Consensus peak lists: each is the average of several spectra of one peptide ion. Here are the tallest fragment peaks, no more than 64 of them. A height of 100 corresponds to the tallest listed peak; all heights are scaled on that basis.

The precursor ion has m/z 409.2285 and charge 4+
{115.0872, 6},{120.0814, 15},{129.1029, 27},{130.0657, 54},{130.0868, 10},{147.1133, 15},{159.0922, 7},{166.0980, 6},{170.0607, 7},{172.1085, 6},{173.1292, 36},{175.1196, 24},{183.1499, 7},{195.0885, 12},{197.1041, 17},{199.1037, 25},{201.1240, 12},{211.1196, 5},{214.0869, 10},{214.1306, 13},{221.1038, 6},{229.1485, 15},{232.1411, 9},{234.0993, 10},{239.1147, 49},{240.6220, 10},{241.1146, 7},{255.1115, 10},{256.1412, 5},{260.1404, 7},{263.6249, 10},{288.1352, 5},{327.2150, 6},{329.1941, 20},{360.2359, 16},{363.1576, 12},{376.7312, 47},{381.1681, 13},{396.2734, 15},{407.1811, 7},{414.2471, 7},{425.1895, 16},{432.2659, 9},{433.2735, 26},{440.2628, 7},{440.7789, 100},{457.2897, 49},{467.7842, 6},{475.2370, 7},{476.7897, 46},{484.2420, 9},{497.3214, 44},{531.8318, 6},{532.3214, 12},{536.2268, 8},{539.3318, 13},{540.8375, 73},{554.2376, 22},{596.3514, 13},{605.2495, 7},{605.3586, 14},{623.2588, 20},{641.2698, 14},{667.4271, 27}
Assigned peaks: 129.10: y1-H2O+; 130.09: y1-NH3+; 147.11: y1+; 159.09: imm(W); 172.11: y3-NH3++; 173.13: int(SI-CO); 201.12: int(SI); 211.12: a2+; 214.13: int(GR); 221.10: b2-H2O+; 229.15: y4++; 239.11: b2+; 260.14: int(TW-CO); 288.14: int(TW); 327.22: int(IGR); 360.24: y3+; 407.18: b3-H2O+; 414.25: int(SIGR); 432.27: y8-NH3++; 440.26: y4-NH3+; 440.78: y8++; 457.29: y4+; 475.24: b8-H2O++; 484.24: b8++; 497.32: y9++; 531.83: y10-H2O++; 532.32: y10-NH3++; 536.23: b4-H2O+; 540.84: y10++; 554.24: b4+; 596.35: y11-H2O++; 605.36: y11++; 623.26: b5-H2O+; 641.27: b5+; 667.43: y6+
Possible identities:
  HTWESIGRPLPGRK (0.99)
Calculated mass: 1632.8849 Da
Matched intensity: 60%
Cleavages seen: 9 of 13
Source protein: Dihydrofolate reductase (folA, P0ABQ4)
Position in protein: 45-58
Taxon: Escherichia coli
Order taken from the database: H1-T2, G7-R8, P9-L10, G12-R13

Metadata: Taxonomy: Escherichia coli. Fragmentation type: HCD.